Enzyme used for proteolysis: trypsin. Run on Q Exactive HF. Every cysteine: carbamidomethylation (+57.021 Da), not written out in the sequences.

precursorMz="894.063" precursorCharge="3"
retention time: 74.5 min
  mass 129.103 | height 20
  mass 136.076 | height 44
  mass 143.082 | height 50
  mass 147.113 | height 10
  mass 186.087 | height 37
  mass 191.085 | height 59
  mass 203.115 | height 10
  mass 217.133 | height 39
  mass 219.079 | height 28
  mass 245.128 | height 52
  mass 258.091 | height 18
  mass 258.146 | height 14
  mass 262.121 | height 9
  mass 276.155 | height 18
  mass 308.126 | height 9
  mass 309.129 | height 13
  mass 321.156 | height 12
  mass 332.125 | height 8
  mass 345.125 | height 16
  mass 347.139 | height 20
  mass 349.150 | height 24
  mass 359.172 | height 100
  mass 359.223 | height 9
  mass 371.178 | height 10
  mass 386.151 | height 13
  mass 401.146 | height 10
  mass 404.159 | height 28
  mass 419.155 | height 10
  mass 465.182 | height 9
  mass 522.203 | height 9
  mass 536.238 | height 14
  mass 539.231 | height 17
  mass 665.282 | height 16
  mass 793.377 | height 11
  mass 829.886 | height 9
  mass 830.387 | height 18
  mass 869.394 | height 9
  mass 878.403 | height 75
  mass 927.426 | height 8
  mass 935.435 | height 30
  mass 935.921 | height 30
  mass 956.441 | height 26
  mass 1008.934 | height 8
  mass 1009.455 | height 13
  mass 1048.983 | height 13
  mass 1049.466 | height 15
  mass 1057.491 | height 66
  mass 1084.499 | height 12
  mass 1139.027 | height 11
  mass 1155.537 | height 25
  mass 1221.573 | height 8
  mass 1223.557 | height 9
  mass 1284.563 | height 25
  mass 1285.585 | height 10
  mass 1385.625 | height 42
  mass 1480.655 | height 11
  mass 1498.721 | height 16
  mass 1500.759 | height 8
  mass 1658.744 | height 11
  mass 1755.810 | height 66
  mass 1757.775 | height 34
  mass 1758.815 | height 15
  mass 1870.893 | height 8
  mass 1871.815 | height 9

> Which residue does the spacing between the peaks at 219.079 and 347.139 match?
Subtraction gives 128.060, which matches the residue mass of glutamine (Q) (128.059).

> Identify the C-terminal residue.
Lysine (K)

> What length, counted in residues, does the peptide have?
22 residues long.

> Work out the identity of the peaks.
147.113 y1 +K | 276.155 y2 +E | 536.238 y4 +ME | 665.282 y5 +E | 793.377 y6 +K | 956.441 y7 +Y | 1084.499 y8 +Q | 1155.537 y9 +A | 1284.563 y10 +E | 1385.625 y11 +T | 1498.721 y12 +L | 1658.744 y13 +C | 829.886 y13²⁺ | 1755.810 y14 +P | 878.403 y14²⁺ | 935.435 y15²⁺ +N | 1057.491 y17²⁺ +PF | 1139.027 y18²⁺ +Y | 219.079 b2 +SM | 347.139 b3 +Q | 404.159 b4 +G | 129.103 y1-H2O | 258.146 y2-H2O | 869.394 y14-H2O²⁺ | 1048.983 y17-NH3²⁺ | 386.151 b4-H2O | 191.085 a2 | 186.087 int. QG | 217.133 int. PF-CO | 245.128 int. PF | 258.091 int. PC | 262.121 int. FN | 349.150 int. QGY | 359.172 int. PFN | 371.178 int. PCL | 136.076 Imm-Y

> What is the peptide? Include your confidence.
SMQGYPFNPCLTEAQYKEMEEK [99%]

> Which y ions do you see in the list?
y1, y2, y4, y5, y6, y7, y8, y9, y10, y11, y12, y13, y14, y15, y17 and y18.

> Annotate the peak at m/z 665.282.
The peak at m/z 665.282 belongs to y5, i.e. the last 5 residues (EMEEK), charge 1+.

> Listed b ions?
b2, b3 and b4.

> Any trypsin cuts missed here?
The sequence shows 1: after K17.